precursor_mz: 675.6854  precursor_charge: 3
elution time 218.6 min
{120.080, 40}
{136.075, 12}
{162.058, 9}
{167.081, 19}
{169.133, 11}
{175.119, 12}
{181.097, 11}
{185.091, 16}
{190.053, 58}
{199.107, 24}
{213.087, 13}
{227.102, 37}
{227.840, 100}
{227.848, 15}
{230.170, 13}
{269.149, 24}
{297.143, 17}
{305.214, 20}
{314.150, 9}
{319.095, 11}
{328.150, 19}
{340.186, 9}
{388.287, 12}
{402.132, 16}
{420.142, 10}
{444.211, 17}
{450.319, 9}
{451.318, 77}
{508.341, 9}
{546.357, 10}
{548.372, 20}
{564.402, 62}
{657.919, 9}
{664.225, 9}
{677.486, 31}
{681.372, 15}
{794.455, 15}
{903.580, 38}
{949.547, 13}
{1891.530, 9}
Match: (+42.01)-M(+15.99)ETFDPTELPELLK(+304.21)
Reliability: very strong, 99%
PTMs: acetylation on the N-terminus, oxidation on M1 and a TMTpro tag on K14
Elemental formula: C85[13C]7H146N16[15N]2O30S
Theoretical neutral mass: 2024.0349 Da
Intensity explained: 60%
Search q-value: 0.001
From protein: DNA primase small subunit (PRIM1, P49642)
Protein positions: 1-14
Observed mass: 2024.034 Da
Stretches of unproven order: F4-L9, P10-E11
Identified fragments:
imm(F): 120.080
a1: 162.058
PT-18 internal: 181.097
DP-28 internal: 185.091
b1: 190.053
PT internal: 199.107
DP internal: 213.087
PE internal: 227.102
tag ion: 305.214
b2: 319.095
PTE internal: 328.150
ELP internal: 340.186
b3-18: 402.132
b3: 420.142
y1: 451.318
y2: 564.402
b5-18: 664.225
y3: 677.486
y11-18^2: 794.455
y5: 903.580

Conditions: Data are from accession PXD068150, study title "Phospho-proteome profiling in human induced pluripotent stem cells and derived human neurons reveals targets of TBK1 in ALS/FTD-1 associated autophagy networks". Taxon: Homo sapiens. The sample: method: TMTpro 18-plex, Orbitrap HCD MS2. Digestion of the proteins employed trypsin. Dissociation method: HCD.